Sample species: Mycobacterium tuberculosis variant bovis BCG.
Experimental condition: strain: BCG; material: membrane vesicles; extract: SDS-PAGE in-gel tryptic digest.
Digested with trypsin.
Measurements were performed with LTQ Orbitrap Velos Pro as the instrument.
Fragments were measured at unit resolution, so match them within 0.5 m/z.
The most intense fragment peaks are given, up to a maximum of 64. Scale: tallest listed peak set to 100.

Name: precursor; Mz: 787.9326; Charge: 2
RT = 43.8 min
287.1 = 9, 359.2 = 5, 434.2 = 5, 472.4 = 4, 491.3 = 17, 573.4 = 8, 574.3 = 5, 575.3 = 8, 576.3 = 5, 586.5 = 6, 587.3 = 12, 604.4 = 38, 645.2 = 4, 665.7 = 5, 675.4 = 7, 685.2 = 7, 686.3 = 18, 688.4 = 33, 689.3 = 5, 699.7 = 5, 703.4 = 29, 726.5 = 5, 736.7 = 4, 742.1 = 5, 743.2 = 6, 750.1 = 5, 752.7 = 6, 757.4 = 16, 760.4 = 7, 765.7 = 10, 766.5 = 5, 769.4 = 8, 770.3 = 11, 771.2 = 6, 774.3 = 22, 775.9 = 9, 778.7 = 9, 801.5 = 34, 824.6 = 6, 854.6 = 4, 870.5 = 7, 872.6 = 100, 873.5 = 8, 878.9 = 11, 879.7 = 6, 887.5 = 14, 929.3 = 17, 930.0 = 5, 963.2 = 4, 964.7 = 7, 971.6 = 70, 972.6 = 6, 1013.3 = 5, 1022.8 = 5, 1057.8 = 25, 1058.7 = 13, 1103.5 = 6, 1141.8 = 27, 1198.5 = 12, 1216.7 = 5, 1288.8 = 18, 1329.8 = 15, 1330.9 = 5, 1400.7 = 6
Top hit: [Carbamidomethyl]-NDFGLVAIDTLLAR, 0.65 / ND[Carbamidomethyl]FGLVAIDTLLAR, 0.05
The peaks do not settle the modification site.
Annotated peaks, assuming the first:
287.1 = 9 <b2+>, 359.2 = 5 <y3+>, 434.2 = 5 <b3+>, 472.4 = 4 <y4+>, 491.3 = 17 <b4+>, 573.4 = 8 <y5+>, 574.3 = 5 <?>, 575.3 = 8 <?>, 576.3 = 5 <?>, 586.5 = 6 <?>, 587.3 = 12 <b5-NH3+>, 604.4 = 38 <b5+>, 645.2 = 4 <?>, 665.7 = 5 <?>, 675.4 = 7 <a6+>, 685.2 = 7 <b6-H2O+>, 686.3 = 18 <b6-NH3+>, 688.4 = 33 <y6+>, 689.3 = 5 <y6+ isotope>, 699.7 = 5 <?>, 703.4 = 29 <b6+>, 726.5 = 5 <?>, 736.7 = 4 <?>, 742.1 = 5 <?>, 743.2 = 6 <?>, 750.1 = 5 <?>, 752.7 = 6 <?>, 757.4 = 16 <b7-NH3+>, 760.4 = 7 <?>, 765.7 = 10 <?>, 766.5 = 5 <?>, 769.4 = 8 <?>, 770.3 = 11 <?>, 771.2 = 6 <?>, 774.3 = 22 <b7+>, 775.9 = 9 <?>, 778.7 = 9 <?>, 801.5 = 34 <y7+>, 824.6 = 6 <?>, 854.6 = 4 <y8-H2O+>, 870.5 = 7 <b8-NH3+>, 872.6 = 100 <y8+>, 873.5 = 8 <y8+ isotope>, 878.9 = 11 <?>, 879.7 = 6 <?>, 887.5 = 14 <b8+>, 929.3 = 17 <?>, 930.0 = 5 <?>, 963.2 = 4 <?>, 964.7 = 7 <?>, 971.6 = 70 <y9+>, 972.6 = 6 <y9+ isotope>, 1013.3 = 5 <?>, 1022.8 = 5 <?>, 1057.8 = 25 <?>, 1058.7 = 13 <?>, 1103.5 = 6 <b10+>, 1141.8 = 27 <y11+>, 1198.5 = 12 <?>, 1216.7 = 5 <b11+>, 1288.8 = 18 <y12+>, 1329.8 = 15 <b12+>, 1330.9 = 5 <b12+ isotope>, 1400.7 = 6 <b13+>